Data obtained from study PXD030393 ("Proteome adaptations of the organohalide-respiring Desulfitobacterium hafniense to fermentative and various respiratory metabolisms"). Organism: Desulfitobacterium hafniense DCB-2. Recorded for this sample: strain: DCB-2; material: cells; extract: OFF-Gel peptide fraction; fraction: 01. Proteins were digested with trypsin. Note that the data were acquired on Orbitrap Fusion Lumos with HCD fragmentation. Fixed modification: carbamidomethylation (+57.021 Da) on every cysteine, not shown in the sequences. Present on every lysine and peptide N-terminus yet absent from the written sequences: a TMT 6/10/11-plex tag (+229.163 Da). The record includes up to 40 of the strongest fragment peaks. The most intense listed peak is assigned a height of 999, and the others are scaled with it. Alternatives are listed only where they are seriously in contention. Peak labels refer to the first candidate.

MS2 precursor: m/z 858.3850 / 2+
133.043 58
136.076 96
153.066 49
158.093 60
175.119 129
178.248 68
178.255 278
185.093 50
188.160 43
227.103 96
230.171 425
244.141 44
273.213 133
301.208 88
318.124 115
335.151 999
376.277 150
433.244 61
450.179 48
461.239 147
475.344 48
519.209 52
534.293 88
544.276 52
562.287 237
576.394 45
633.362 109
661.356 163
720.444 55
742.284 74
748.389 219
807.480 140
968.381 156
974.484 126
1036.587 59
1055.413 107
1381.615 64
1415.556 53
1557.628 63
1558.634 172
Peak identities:
- 133.04: C(cam) immonium
- 136.08: Y immonium
- 158.09: y1-NH3
- 175.12: y1
- 185.09: int SP
- 227.10: int PE
- 230.17: cleaved tag
- 273.21: a1
- 301.21: b1
- 318.12: y2-NH3
- 335.15: y2
- 433.24: a2
- 450.18: y3
- 461.24: b2
- 519.21: y8-H2O^2
- 534.29: a3
- 544.28: b3-H2O
- 562.29: b3
- 633.36: a4
- 661.36: b4
- 742.28: y5
- 748.39: b5
- 968.38: y7
- 974.48: b7
- 1055.41: y8
- 1381.62: b10
- 1415.56: y11
Best candidate: ACTVSPEYEDCR 99%
Elemental formula: C67[13C]4H111N18[15N]O26S2
Monoisotopic mass: 1714.7494 Da
Precursor error: +3.5 ppm
Bonds covered: 9 of 11
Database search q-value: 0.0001
Protein match: Pyridinium-3,5-bisthiocarboxylic acid mononucleotide nickel insertion protein (larC, B8G2K7)
Protein positions: 358-369
Species: Desulfitobacterium hafniense
Precursor neutral mass: 1714.755 Da
Residues whose order the peaks leave open: P6-E7, Y8-E9